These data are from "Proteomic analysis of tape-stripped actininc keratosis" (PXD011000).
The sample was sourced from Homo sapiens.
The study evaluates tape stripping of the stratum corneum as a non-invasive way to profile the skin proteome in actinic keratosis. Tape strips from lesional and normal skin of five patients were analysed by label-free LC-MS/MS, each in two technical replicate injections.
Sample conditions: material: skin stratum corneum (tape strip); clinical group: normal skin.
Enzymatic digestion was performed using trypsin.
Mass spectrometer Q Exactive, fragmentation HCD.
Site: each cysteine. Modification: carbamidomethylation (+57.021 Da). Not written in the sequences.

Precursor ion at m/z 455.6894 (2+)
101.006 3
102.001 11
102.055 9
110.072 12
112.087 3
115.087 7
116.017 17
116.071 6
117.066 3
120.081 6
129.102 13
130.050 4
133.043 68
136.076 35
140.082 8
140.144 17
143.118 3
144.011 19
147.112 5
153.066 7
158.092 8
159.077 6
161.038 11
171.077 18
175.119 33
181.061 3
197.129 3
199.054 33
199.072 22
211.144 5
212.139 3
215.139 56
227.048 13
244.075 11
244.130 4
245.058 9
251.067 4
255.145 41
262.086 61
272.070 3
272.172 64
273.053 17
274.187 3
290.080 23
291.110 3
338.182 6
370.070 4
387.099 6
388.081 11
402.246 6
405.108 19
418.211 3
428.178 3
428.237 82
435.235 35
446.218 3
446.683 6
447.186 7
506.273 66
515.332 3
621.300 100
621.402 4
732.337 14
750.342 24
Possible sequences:
#1 CEDAYPR - 99%
Formula: C37H55N11O14S; Theoretical neutral mass: 909.3651 Da; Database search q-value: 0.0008; Source protein: Kallikrein-5 (KLK5, Q9Y337); Species: Homo sapiens; Measured neutral mass: 909.364 Da; Stretches of unproven order: none
Marked peaks:
y5: 621.300
a1: 133.043
y4: 506.273
y2: 272.172
a2: 262.086
y2-NH3: 255.145
imm Y: 136.076
y3: 435.235
y1: 175.119
y6: 750.342
b2: 290.080
b3: 405.108
y6-H2O: 732.337
imm E: 102.055
y1-NH3: 158.092
int. DAYP: 447.186
b3-H2O: 387.099
prec-H2O^2: 446.683
b2-H2O: 272.070
y3-NH3: 418.211
imm R-NH3: 112.087